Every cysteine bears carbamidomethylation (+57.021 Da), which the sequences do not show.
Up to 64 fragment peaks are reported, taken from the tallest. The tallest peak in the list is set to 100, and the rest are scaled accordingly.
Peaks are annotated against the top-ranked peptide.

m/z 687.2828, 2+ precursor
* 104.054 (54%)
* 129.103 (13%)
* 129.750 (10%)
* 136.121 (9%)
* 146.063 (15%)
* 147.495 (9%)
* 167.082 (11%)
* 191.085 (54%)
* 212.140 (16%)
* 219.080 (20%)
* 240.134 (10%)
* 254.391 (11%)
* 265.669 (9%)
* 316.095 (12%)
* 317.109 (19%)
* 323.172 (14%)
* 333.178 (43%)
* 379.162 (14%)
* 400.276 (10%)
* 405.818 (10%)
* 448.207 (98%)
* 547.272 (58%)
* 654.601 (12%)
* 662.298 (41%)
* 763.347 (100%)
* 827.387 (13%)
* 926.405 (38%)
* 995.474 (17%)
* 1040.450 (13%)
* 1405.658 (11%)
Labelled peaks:
333.178,y3
448.207,y4
547.272,y5
662.298,y6
763.347,y7
926.405,y8
1040.450,y9
219.080,b2
129.103,y1-H2O
316.095,b3-H2O
191.085,a2
317.109,internal SDN
379.162,internal NYT
104.054,imm M
Ranked matches:
  MSDNYTDVN[+0.9840]GEK - high
Molecular formula: C55H84N14O25S
Matched intensity: 76%
Backbone bonds with an ion: 8 of 11
Neutral mass: 1372.551 Da

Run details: The biological material was derived from Homo sapiens. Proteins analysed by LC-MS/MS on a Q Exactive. Fragmentation = HCD.